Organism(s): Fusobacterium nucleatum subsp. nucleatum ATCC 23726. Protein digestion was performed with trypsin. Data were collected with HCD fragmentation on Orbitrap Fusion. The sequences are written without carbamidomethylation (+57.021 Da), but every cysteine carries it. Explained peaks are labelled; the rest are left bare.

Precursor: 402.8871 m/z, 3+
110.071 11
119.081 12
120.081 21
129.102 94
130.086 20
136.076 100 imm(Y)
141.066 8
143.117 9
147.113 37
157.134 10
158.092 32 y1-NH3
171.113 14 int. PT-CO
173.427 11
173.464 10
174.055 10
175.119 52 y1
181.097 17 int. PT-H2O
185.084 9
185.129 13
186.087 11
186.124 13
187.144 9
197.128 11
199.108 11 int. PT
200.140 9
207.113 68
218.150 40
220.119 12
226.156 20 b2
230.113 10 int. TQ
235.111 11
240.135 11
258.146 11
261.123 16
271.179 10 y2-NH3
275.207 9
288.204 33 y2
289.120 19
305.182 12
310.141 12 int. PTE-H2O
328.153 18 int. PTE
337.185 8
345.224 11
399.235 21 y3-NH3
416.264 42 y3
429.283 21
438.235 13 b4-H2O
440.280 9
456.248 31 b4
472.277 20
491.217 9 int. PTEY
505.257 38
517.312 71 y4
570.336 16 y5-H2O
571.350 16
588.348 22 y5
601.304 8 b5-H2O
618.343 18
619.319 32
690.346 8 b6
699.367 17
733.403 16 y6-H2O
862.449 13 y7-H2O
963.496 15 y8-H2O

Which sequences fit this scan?
KPTEYATQLR
Reliability: 99%
Also possible: none close

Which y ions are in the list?
y1, y2, y3, y4 and y5.

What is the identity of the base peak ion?
m/z 136.076 is identified as imm(Y), representing the immonium ion of tyrosine.

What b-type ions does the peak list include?
b2, b4 and b6.